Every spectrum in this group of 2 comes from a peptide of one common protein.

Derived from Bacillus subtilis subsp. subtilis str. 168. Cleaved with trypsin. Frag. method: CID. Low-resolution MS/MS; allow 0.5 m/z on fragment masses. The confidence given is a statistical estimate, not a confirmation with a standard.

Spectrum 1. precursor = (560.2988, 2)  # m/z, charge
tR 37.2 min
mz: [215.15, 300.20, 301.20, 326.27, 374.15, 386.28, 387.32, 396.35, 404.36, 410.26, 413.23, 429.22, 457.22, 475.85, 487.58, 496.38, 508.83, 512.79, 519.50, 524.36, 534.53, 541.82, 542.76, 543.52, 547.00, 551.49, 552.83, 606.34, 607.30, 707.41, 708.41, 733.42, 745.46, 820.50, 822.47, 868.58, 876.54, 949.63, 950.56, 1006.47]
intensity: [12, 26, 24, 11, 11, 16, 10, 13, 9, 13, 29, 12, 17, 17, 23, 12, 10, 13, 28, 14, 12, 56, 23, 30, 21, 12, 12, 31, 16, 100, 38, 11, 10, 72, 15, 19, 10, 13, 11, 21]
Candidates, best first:
1) LGEITSDSVAK (confidence 99%)
Peaks accounted for: 300.20 is b3, 386.28 is y4-18, 404.36 is y4, 413.23 is b4, 496.38 is b5-18, 551.49 is precursor-18^2, 606.34 is y6, 607.30 is y6 13C, 707.41 is y7, 708.41 is y7 13C, 820.50 is y8, 949.63 is y9, 1006.47 is y10

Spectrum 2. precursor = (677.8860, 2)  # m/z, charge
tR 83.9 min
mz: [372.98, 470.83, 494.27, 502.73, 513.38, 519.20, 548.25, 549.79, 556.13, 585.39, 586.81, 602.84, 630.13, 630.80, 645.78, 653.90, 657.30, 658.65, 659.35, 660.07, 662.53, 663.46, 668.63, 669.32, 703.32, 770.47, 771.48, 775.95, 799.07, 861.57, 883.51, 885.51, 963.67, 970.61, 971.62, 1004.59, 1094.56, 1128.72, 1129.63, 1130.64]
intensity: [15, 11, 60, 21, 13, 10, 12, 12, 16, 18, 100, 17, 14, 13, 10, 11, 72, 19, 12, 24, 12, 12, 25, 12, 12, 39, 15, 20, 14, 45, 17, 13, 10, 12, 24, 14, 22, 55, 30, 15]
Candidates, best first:
1) LISASLLYTVM(ox)K (confidence 99%)
Peaks accounted for: 494.27 is y4, 585.39 is b6, 657.30 is y5, 770.47 is y6, 771.48 is y6 13C, 861.57 is b8, 883.51 is y7, 970.61 is y8, 1128.72 is y10, 1129.63 is y10 13C

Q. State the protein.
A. Nitrate reductase alpha chain (narG, P42175).

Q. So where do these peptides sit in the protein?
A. LISASLLYTVMK (173-184), LGEITSDSVAK (925-935).

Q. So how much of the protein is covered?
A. 2% (23 of 1228 residues).